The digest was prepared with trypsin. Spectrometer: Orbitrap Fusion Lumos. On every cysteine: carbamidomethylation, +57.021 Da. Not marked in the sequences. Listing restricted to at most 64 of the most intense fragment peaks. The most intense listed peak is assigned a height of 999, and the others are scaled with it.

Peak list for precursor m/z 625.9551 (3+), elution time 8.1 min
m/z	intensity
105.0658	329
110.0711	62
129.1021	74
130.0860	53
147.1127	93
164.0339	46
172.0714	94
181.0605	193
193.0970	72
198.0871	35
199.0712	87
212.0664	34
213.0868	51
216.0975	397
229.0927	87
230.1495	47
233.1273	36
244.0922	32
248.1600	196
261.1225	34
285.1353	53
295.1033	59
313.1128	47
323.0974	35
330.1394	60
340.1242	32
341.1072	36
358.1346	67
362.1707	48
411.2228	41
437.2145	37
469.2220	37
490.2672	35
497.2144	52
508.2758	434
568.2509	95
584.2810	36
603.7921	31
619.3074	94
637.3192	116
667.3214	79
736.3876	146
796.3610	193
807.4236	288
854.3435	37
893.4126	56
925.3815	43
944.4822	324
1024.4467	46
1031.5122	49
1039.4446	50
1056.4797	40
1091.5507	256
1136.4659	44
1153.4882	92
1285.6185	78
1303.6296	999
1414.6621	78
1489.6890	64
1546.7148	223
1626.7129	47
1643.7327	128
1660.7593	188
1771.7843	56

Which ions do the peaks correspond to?
mz,ion
1303.6296,y11
508.2758,y4
216.0975,b2
944.4822,y8
807.4236,y7
1091.5507,y9
1546.7148,y14
248.1600,y2
1660.7593,y15
736.3876,y6
1643.7327,y15-NH3
637.3192,y5
568.2509,internal PDFHA
619.3074,y5-H2O
172.0714,internal NG
147.1127,y1
229.0927,internal NGG
199.0712,b2-NH3
667.3214,internal PDFHAV
1285.6185,y11-H2O
1414.6621,y12-H2O
129.1021,y1-H2O
358.1346,internal NGGE
1489.6890,y13
110.0711,H immonium
330.1394,b3
1771.7843,y16-NH3
285.1353,internal FH
130.0860,y1-NH3
497.2144,internal PDFH
213.0868,internal PD
362.1707,internal PYT
230.1495,y2-H2O
313.1128,b3-NH3
411.2228,y3
437.2145,internal HAVE
233.1273,internal PY-CO
198.0871,b2-H2O
490.2672,y4-H2O
261.1225,internal PY
244.0922,internal GGE
603.7921,y10^2+

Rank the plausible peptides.
SQNGGEPDFHAVEPYTK (secure)

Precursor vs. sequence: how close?
Theory gives m/z 625.9551; the error is then 0.0 ppm.

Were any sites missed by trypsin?
No missed sites.

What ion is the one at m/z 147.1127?
The signal at m/z 147.1127 is annotated y1: the last residue (K), charge 1+.

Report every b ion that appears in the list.
b2 and b3.